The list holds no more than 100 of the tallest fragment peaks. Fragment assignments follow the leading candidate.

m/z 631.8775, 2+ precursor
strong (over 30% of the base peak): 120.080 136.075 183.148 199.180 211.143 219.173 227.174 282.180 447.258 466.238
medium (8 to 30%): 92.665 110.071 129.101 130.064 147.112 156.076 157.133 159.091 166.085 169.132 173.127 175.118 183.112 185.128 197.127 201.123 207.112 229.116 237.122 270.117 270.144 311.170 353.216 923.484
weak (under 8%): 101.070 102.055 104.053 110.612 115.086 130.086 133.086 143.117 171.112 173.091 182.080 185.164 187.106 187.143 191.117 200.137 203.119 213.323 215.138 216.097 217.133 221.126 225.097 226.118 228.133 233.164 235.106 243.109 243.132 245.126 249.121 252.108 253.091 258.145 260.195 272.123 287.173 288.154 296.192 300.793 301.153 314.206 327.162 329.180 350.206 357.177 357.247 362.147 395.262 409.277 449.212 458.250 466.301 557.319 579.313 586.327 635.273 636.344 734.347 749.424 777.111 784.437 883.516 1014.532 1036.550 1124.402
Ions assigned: y4+ at 466.238 | a2+ at 199.180 | b2+ at 227.174 | y2+ at 270.117 | y1+ at 156.076 | y9+ at 923.484 | imm(H) at 110.071 | y2-H2O+ at 252.108 | y2-NH3+ at 253.091 | y4-NH3+ at 449.212 | y6+ at 636.344 | y7+ at 749.424 | b4-H2O+ at 409.277
Sequence: LLLSSLGIPVNH (confidence 0.99)
PTMs: none; Molecular formula: C58H99N15O16; Theoretical neutral mass: 1261.7394 Da; Error: +0.8 ppm; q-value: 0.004; Protein: Secretoglobin family 3A member 1 (SCGB3A1, Q96QR1); Protein positions: 59-70; Species: Homo sapiens; Neutral mass: 1261.740 Da

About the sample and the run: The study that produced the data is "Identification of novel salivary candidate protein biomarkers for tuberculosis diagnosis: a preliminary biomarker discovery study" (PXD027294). Species sampled: Homo sapiens. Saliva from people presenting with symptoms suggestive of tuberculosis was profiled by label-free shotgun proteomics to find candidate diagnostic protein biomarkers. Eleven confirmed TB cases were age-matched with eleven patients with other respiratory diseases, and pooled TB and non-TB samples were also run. Experimental condition: material: saliva. The digest was prepared with trypsin. Instrument = Q Exactive; fragmentation = HCD.